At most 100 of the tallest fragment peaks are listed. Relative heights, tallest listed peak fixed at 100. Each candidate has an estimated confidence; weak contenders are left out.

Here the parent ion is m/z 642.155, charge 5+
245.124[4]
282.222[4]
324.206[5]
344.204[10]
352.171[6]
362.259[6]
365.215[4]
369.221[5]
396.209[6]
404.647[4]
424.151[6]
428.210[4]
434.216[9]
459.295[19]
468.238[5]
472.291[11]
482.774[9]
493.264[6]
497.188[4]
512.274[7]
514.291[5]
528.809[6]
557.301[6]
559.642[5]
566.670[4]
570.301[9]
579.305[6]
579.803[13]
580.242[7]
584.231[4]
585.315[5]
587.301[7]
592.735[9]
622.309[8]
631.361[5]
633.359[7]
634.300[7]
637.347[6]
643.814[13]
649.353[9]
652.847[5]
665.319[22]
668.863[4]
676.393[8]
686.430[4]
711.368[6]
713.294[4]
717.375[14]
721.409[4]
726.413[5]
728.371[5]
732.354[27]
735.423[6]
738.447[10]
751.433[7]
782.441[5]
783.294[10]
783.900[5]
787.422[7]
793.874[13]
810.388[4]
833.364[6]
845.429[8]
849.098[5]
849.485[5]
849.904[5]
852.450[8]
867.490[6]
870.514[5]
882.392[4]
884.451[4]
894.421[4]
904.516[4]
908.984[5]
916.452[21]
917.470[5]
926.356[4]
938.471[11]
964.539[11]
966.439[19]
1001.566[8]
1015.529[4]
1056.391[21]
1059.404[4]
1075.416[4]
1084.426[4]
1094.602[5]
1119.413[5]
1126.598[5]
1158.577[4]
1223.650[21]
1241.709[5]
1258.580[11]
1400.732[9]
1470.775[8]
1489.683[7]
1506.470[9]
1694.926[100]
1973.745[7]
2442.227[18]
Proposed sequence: LKEFM(ox)PPGLQELIPFVKPAPIEQEPSKK
Match probability: 90%
Formula: C150H240N34O41S
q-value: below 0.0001
Protein: Serine--tRNA ligase, cytoplasmic (SARS1, P49591)
Protein positions: 456-483
Order not fixed by the main ion series: L1-M5, P6-G8, L9-Q10, P14-V16, A19-I21, E22-E24, P25-K28
Identified fragments:
m/z 365.215: int(PPGL)
m/z 424.151: int(EFM(ox))
m/z 428.210: int(GLQE)
m/z 459.295: y4
m/z 468.238: int(PIEQ)
m/z 472.291: int(PFVK)
m/z 570.301: b10-H2O 2+
m/z 579.305: b10 2+
m/z 643.814: b11 2+
m/z 665.319: b5
m/z 676.393: y12 2+
m/z 845.429: y7
m/z 852.450: b8-CH4SO
m/z 904.516: y16 2+
m/z 916.452: b8
m/z 1126.598: y10
m/z 1223.650: y11
m/z 1694.926: y15

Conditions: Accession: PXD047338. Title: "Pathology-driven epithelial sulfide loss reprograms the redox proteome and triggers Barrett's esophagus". Biological source: Homo sapiens. Sample conditions: material: esophageal biopsy. Digestion: trypsin. Spectra were acquired on timsTOF Pro 2.